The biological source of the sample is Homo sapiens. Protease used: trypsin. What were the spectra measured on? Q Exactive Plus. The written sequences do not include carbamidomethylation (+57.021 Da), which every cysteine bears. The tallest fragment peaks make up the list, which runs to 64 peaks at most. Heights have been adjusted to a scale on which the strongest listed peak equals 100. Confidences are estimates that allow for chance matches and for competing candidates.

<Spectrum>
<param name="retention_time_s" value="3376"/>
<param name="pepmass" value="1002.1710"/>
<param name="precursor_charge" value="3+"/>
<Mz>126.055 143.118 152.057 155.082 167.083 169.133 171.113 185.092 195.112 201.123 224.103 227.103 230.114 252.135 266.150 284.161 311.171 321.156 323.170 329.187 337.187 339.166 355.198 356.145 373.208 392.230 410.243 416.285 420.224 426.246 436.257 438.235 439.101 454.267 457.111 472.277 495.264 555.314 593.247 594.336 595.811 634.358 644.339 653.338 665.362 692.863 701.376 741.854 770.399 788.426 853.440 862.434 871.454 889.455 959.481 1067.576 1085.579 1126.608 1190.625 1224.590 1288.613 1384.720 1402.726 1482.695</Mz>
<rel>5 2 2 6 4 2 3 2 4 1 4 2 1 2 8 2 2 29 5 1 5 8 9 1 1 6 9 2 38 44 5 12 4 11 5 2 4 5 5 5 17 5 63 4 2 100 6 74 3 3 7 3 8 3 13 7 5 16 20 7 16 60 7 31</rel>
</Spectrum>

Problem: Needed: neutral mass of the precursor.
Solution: Neutral mass = 3 × (m/z − 1.00728) = 3003.491 Da.

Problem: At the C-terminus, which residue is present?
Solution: Residue: arginine (R).

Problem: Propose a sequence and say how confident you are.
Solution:
#1 AVTTVTQSTPVPGPSVPPPEELQVS[Phospho]PGPR (prob. 0.99)

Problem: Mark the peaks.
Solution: [(143.118, "a2"), (155.082, "int PG"), (167.083, "int PS-H2O"), (171.113, "b2"), (185.092, "int PS"), (195.112, "int PP"), (201.123, "int VT"), (227.103, "int PE"), (230.114, "int TQ"), (252.135, "int PGP"), (266.150, "int PSV-H2O"), (284.161, "int PSV"), (329.187, "y3"), (339.166, "int PGPS"), (355.198, "b4-H2O"), (356.145, "int PEE"), (373.208, "b4"), (426.246, "y4"), (438.235, "int PGPSV"), (454.267, "b5-H2O"), (472.277, "b5"), (495.264, "y5-H3PO4"), (555.314, "b6-H2O"), (593.247, "y5"), (594.336, "y6-H3PO4"), (595.811, "y11-H3PO4 2+"), (644.339, "y12-H3PO4 2+"), (692.863, "y13-H3PO4 2+"), (701.376, "b7"), (741.854, "y13 2+"), (770.399, "b8-H2O"), (788.426, "b8"), (871.454, "b9-H2O"), (889.455, "b9"), (1067.576, "b11-H2O"), (1085.579, "b11"), (1190.625, "y11-H3PO4"), (1288.613, "y11"), (1384.720, "y13-H3PO4"), (1482.695, "y13")]